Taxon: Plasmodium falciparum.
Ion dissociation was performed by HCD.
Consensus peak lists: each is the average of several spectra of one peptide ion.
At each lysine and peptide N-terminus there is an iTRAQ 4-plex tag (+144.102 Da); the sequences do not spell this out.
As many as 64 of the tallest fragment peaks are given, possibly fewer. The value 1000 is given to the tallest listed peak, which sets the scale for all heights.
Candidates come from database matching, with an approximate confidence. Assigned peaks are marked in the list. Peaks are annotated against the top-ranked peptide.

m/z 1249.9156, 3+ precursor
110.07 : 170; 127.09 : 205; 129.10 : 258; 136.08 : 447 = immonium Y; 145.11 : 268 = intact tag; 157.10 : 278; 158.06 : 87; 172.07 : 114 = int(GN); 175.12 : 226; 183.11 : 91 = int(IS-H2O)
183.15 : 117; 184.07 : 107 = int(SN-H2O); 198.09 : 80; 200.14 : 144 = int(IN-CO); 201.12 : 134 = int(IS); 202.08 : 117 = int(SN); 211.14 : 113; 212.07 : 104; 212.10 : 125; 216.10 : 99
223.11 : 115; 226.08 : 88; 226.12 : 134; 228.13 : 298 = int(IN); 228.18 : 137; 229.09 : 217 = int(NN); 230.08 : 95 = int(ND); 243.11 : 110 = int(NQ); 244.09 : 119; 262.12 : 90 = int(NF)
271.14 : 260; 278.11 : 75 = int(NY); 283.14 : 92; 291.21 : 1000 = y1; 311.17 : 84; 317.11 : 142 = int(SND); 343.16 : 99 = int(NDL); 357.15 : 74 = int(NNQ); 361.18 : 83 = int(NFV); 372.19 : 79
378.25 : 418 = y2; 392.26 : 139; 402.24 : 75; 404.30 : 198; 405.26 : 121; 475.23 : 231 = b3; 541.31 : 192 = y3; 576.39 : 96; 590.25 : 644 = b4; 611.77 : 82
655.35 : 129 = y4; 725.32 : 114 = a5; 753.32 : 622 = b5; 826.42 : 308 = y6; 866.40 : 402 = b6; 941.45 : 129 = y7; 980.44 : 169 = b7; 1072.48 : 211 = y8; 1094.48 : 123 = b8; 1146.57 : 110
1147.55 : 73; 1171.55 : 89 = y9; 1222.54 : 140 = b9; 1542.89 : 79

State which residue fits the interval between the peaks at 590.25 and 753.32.
Gap of 163.07 observed, consistent with residue mass 163.06 for tyrosine (Y).

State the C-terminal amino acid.
Lysine [K].

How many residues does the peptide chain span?
It contains 30 residues.

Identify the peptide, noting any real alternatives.
TNDDYINNQISYTSISNDLNFVMDGNNYSK (prob. 99%)

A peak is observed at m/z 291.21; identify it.
m/z: 291.21 | Ion: y1 | Description: the last residue (K), charge 1+

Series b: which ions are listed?
b3, b4, b5, b6, b7, b8 and b9.

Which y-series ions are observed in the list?
y1, y2, y3, y4, y6, y7, y8 and y9.